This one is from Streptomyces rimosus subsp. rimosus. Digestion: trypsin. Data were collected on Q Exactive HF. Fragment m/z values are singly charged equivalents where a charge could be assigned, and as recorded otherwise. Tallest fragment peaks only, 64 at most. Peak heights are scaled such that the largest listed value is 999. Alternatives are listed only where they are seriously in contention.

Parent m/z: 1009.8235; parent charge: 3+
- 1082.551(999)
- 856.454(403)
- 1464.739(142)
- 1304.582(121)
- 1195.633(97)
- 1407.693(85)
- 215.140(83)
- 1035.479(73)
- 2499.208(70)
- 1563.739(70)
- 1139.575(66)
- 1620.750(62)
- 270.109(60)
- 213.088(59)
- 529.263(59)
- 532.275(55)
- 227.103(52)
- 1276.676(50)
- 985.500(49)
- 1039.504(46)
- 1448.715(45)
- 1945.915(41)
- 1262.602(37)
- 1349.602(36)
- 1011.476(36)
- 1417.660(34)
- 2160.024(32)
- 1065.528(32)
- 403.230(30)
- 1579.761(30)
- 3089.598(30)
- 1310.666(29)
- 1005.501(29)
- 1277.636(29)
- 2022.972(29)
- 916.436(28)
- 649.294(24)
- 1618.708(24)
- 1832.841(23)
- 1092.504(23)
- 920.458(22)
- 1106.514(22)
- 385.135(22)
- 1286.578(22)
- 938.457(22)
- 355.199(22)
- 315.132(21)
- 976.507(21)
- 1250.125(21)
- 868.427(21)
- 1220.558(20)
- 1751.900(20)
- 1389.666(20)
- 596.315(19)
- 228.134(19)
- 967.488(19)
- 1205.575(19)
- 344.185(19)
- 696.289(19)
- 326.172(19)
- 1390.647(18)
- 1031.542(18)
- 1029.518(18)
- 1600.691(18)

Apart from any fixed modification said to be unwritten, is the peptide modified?
The answer is no.

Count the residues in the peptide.
28 residues.

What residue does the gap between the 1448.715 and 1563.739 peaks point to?
The gap is 115.024, which matches aspartate (D), residue mass 115.027.

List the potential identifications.
TIENAPEIHGDTGLDGPDLPEPNIELDR
Estimated confidence: 0.99

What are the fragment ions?
213.088: internal PD, 215.140: b2, 227.103: internal PE, 228.134: internal NI, 270.109: internal DGP, 315.132: internal ENA, 326.172: b3-H2O, 344.185: b3, 385.135: internal DGPD, 403.230: y3, 529.263: b5, 532.275: y4, 649.294: internal PEIHGD, 856.454: y7, 967.488: y8-H2O, 985.500: y8, 1005.501: b9, 1065.528: y9-NH3, 1082.551: y9, 1195.633: y10, 1250.125: y23 2+, 1310.666: y11, 1448.715: b14, 1464.739: y13, 1563.739: b15, 1579.761: y14, 1620.750: b16, 1832.841: b18, 1945.915: b19, 2022.972: y19, 2160.024: y20, 2499.208: y23

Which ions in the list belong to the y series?
y3, y4, y7, y8, y9, y10, y11, y13, y14, y19, y20 and y23.